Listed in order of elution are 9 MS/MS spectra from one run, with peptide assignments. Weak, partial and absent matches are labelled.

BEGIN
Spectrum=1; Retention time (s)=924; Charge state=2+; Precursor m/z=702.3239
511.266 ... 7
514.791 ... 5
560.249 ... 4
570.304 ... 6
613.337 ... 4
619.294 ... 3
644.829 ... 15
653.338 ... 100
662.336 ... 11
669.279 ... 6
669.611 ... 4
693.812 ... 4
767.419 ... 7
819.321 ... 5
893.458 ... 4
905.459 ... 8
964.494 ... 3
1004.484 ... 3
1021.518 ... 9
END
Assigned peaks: y7 (613.337), y9 (767.419), y11-H3PO4 (893.458), y12-H3PO4 (964.494), parent-H3PO4^2 (653.338), parent-NH3^2 (693.812)
Suggested sequence: GAAAAAGS(+79.97)PGPGAAAAR
Confidence: 85%
Mods: phosphorylation on S8
Intensity explained: 59%
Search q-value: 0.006

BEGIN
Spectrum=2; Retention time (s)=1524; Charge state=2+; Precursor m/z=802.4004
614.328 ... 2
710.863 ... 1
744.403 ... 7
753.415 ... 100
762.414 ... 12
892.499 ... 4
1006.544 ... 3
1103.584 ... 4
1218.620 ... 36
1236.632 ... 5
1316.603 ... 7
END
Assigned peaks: y5 (614.328), b12 (1316.603), b9-H3PO4 (892.499), b10-H3PO4 (1006.544), b11-H3PO4 (1103.584), b12-H3PO4 (1218.620), parent-H3PO4^2 (753.415)
Suggested sequence: LGS(+79.97)QPIRASNPDLR
Confidence: 75%
Also possible: LGSQPIRAS(+79.97)NPDLR (prob. 15%)
The doubt is over which residue is modified.

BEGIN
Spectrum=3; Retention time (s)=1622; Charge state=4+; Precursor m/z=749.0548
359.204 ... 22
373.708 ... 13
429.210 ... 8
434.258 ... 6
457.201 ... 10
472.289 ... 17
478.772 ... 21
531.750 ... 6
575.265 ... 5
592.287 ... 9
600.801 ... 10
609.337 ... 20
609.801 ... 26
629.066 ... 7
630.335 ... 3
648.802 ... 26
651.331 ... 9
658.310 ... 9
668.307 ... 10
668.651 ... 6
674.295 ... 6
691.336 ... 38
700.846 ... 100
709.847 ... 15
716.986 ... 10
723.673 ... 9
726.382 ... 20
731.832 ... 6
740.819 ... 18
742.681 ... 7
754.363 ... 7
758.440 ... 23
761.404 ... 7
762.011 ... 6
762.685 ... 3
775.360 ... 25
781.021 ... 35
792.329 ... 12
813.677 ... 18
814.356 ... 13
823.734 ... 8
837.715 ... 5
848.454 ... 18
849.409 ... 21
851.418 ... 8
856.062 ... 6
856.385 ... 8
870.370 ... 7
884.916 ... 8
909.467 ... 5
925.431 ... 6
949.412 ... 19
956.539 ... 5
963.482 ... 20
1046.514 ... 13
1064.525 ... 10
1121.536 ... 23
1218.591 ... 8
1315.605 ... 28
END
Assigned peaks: no ion series assigned
Suggested sequence: no reliable match

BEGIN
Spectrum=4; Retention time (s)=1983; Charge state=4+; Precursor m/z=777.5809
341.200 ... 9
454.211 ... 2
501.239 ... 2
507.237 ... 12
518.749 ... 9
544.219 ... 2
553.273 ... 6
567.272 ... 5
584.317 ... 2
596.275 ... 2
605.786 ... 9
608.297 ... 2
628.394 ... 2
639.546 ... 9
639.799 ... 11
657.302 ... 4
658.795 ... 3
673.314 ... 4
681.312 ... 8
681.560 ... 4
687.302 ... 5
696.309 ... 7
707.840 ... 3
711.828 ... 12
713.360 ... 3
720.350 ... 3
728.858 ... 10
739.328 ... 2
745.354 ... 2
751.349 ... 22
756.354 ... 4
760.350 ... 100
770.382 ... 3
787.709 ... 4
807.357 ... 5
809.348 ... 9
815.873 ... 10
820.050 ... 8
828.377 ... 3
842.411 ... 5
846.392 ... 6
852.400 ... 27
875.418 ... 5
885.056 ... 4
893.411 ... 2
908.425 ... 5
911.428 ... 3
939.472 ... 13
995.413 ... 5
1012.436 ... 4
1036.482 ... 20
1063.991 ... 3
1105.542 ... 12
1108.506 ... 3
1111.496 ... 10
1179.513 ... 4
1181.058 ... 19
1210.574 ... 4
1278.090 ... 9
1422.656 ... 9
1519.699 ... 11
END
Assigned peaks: y3 (341.200), y5 (584.317), y6 (713.360), y7 (828.377), y14^2 (809.348), y9-H3PO4 (1012.436), y10-H3PO4 (1111.496), y11-H3PO4 (1210.574), y11-H3PO4^2 (605.786), y13-H3PO4 (1422.656), y13-H3PO4^2 (711.828), y14-H3PO4 (1519.699), y14-H3PO4^2 (760.350), y16-H3PO4^2 (893.411), y19-H3PO4^2 (1063.991), y21-H3PO4^2 (1181.058), b10-H3PO4^2 (507.237), b14-H3PO4^2 (745.354)
Suggested sequence: TGEPS(+79.97)PPHDILHEPPDVVS(+79.97)DDEKDHGK
Confidence: 90%
Also possible: T(+79.97)GEPSPPHDILHEPPDVVS(+79.97)DDEKDHGK (prob. 10%)
The doubt is over which residue is modified.
Mods: phosphorylation on S5 and phosphorylation on S19
Intensity explained: 44%

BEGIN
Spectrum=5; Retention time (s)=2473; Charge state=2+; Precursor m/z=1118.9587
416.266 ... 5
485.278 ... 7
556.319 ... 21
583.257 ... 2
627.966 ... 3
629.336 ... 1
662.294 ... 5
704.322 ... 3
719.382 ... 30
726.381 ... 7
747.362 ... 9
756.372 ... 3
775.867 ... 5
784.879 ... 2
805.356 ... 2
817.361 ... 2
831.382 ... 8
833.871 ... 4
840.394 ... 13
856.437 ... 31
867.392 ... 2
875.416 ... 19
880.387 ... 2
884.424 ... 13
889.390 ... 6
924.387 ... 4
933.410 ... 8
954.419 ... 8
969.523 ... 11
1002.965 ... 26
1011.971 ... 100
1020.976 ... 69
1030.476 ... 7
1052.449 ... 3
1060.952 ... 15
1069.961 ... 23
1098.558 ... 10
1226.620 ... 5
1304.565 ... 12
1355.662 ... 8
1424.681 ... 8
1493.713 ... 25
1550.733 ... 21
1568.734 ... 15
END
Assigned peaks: y3 (416.266), y4 (583.257), y6 (817.361), y7 (954.419), y4-H3PO4 (485.278), y5-H3PO4 (556.319), y6-H3PO4 (719.382), y7-H3PO4 (856.437), y8-H3PO4 (969.523), y9-H3PO4 (1098.558), y10-H3PO4 (1226.620), y11-H3PO4 (1355.662), y13-H3PO4^2 (805.356), y14-H3PO4^2 (833.871), y16-H3PO4^2 (933.410), parent-H3PO4^2 (1069.961)
Suggested sequence: SWAQGS(+79.97)SEQELHYAS(+79.97)LQR
Confidence: 55%
Also possible: SWAQGSS(+79.97)EQELHYAS(+79.97)LQR (prob. 45%)
The doubt is over which residue is modified.

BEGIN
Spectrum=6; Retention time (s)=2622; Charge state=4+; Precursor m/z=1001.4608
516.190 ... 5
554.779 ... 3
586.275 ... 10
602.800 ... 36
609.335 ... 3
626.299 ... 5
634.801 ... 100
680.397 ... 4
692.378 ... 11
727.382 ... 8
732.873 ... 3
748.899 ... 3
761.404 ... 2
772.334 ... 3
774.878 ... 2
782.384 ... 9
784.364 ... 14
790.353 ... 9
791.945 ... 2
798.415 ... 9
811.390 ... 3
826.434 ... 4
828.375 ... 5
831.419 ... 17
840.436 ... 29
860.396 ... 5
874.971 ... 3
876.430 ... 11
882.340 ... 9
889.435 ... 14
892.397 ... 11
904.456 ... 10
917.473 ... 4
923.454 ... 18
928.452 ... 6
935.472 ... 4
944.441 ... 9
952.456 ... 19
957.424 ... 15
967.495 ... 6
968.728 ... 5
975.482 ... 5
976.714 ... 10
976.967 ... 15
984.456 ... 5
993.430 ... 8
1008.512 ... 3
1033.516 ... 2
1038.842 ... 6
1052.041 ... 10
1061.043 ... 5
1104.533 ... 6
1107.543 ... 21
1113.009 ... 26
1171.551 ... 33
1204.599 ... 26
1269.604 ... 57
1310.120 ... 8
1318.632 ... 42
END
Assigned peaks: no ion series assigned
Suggested sequence: unassigned

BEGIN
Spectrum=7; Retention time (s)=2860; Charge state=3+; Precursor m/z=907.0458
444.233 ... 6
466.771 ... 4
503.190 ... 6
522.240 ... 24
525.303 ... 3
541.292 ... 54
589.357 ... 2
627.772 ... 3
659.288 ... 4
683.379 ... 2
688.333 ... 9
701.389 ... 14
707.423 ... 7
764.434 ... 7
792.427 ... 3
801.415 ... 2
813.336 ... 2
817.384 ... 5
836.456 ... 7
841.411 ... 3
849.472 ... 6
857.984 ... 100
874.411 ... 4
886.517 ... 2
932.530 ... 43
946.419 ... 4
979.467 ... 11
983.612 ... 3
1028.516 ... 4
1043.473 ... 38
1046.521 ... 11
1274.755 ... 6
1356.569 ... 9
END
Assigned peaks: no ion series assigned
Suggested sequence: no confident match

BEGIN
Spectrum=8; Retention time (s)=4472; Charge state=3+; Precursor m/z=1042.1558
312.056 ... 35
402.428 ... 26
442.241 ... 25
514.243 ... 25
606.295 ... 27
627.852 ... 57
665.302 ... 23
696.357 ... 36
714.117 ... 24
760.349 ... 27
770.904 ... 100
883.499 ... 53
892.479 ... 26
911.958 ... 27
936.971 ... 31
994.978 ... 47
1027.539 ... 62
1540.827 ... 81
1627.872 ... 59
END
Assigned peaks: y9 (883.499), y11 (1027.539), y16 (1540.827), y16^2 (770.904), y20^2 (994.978), b5 (514.243), b7-H2O (696.357)
Suggested sequence: ALEEALSIQT(+79.97)PPSS(+79.97)PPTAFGSPEGAGALLR
Confidence: 30%
Also possible: ALEEALS(+79.97)IQTPPSS(+79.97)PPTAFGSPEGAGALLR (prob. 20%)
The doubt is over which residue is modified.

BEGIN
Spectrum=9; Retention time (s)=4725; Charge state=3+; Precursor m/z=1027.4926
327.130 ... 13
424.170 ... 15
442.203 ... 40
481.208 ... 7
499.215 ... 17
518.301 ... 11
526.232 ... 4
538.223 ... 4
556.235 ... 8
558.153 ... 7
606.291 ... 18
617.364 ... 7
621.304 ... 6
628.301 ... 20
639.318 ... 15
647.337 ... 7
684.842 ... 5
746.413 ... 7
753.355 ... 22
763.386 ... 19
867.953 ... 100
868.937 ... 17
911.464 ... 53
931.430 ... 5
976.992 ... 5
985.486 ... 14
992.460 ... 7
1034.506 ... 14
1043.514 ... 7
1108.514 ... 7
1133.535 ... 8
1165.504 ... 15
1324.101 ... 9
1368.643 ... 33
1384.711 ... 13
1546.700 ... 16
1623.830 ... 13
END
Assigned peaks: no ion series assigned
Suggested sequence: unassigned

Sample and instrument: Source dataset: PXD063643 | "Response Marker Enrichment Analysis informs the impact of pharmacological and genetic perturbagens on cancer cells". The sample was prepared from Homo sapiens. Recorded for this sample: strain: P31/FUJ; material: acute myeloid leukaemia cell line cells; health: acute myeloid leukaemia; treatment: cytarabine; dose: 2 µM; time: 2 h; extract: phosphopeptide enrichment (TiO2). Digest: trypsin. These spectra were measured on Q Exactive.